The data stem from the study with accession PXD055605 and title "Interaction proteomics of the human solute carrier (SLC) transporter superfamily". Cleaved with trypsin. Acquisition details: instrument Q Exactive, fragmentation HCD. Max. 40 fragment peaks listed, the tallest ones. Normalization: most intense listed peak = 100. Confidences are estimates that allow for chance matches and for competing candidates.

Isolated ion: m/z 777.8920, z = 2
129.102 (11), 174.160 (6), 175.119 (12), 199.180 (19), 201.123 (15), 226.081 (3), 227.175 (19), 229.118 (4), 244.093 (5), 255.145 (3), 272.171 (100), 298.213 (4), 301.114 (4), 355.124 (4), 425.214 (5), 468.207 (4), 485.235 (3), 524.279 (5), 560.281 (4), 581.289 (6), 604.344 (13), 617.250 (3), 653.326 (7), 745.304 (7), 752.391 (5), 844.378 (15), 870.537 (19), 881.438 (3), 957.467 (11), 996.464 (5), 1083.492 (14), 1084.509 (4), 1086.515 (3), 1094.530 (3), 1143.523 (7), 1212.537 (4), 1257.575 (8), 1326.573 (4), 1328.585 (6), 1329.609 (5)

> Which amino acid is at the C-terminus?
R, that is, arginine.

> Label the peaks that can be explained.
175.119 (y1); 199.180 (a2); 227.175 (b2); 244.093 (QD internal); 255.145 (y2-17); 272.171 (y2); 298.213 (b3); 301.114 (NGE internal); 581.289 (b6-17); 617.250 (y5); 745.304 (y6); 844.378 (y7); 957.467 (y8); 1086.515 (y9); 1143.523 (y10); 1257.575 (y11); 1328.585 (y12)

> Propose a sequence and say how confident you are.
ILANGEIVQDDDPR
Confidence in the match: secure, 99%